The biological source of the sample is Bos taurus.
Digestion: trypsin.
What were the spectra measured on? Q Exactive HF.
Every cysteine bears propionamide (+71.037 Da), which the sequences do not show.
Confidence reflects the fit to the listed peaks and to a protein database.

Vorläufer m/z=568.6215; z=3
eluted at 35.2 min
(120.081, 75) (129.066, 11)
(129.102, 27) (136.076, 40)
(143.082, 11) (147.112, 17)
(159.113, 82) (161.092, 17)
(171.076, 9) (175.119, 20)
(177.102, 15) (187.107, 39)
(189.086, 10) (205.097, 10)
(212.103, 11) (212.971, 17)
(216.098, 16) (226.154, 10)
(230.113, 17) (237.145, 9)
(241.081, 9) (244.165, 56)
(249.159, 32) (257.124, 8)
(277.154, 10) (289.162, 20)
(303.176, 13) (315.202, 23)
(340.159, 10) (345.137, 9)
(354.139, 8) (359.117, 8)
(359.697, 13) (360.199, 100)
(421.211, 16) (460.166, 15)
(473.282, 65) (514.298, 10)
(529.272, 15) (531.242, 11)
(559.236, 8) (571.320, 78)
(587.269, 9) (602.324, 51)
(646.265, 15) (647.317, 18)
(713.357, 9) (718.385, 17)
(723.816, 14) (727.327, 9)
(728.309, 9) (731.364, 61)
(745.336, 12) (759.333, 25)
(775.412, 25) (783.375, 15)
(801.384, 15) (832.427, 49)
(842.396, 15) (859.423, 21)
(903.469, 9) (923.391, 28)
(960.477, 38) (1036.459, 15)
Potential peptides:
* LYQGAGGPGAGGFGAQAPK - 99%
Modifications: none | Calculated mass: 1702.8427 Da | Mass error: -0.0 ppm | Protein match: Heat Shock Protein 70 (HSP70, K8FK38) | Position in protein: 609-627 | Organism: Bos taurus | Order not shown by the fragments: L1-Y2, Q3-G7, A15-Q16
Fragment ions: y6 = 571.320 | imm F = 120.081 | y2 = 244.165 | y9 = 832.427 | imm Y = 136.076 | y11 = 960.477 | a2 = 249.159 | y1-H2O = 129.102 | y8 = 775.412 | y3 = 315.202 | b7 = 647.317 | y1 = 147.112 | y7 = 718.385 | b9 = 801.384 | y12++ = 529.272 | b9-H2O = 783.375 | y7++ = 359.697 | int. GGP = 212.103 | y2-H2O = 226.154 | b2 = 277.154 | int. PGAGG = 340.159 | y5 = 514.298 | y10 = 903.469 | int. QGA = 257.124
Another precursor seems to contribute: SVTNEDVTQEELGGAR, 3+, precursor 568.94. Ions: y1 = 175.119 | b2 = 187.107 | y3 = 303.176 | y4 = 360.199 | y5 = 473.282 | b5 = 531.242 | y6 = 602.324 | b6 = 646.265 | y7 = 731.364 | b7 = 745.336 | y8 = 859.423